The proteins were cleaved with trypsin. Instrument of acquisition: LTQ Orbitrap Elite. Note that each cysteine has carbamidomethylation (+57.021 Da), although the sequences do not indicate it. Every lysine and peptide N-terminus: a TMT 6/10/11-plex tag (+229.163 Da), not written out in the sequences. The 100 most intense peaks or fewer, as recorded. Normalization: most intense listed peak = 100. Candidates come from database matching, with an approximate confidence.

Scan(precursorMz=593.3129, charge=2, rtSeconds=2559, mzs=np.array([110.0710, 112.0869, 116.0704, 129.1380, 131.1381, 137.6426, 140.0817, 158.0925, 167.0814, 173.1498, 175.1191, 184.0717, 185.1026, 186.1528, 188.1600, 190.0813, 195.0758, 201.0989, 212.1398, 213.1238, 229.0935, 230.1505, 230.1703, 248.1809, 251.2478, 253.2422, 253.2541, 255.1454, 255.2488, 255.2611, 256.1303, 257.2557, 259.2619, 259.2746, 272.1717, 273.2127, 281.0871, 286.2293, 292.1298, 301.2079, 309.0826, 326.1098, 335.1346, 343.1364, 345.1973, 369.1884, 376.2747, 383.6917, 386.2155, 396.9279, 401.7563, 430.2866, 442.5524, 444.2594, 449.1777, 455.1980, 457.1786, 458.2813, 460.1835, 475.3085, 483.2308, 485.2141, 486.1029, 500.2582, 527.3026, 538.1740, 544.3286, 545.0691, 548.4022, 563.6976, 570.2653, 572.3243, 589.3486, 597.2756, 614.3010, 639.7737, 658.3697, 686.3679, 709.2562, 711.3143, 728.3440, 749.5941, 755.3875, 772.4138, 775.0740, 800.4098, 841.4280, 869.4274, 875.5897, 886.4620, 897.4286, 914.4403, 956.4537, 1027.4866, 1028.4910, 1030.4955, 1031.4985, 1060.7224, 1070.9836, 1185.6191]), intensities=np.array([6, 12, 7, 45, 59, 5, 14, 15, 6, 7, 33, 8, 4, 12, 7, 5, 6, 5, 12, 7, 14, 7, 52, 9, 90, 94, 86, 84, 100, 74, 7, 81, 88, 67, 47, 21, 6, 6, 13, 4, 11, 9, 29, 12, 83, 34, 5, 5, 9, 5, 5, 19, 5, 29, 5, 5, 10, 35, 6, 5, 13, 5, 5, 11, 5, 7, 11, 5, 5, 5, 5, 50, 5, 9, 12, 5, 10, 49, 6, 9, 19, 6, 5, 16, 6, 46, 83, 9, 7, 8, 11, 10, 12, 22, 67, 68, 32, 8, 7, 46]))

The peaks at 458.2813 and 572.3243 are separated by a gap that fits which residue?
The separation is 114.0430, consistent with asparagine (N) at residue mass 114.0429.

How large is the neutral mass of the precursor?
A neutral mass of 1184.611 Da follows from (m/z − 1.00728) × 2.

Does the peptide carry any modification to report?
The answer is no.

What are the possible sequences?
DINNNNPR (0.99)

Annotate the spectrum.
y2-NH3+ (255.1454); y7+ (841.4280); b1+ (345.1973); reporter (131.1381); tag ion (230.1703); b3+ (572.3243); b4+ (686.3679); y2+ (272.1717); p+ (1185.6191); b5+ (800.4098); reporter (129.1380); b2+ (458.2813); y3-NH3+ (369.1884); y1+ (175.1191); y6+ (728.3440); a2+ (430.2866); a5+ (772.4138); y1-NH3+ (158.0925); y4-NH3+ (483.2308); imm(R-NH3) (112.0869); y5+ (614.3010); int(NNN) (343.1364); a3+ (544.3286); b6-NH3+ (897.4286); y4+ (500.2582); int(NNNN) (457.1786); a4+ (658.3697); y3+ (386.2155); y5-NH3+ (597.2756); y6-NH3+ (711.3143)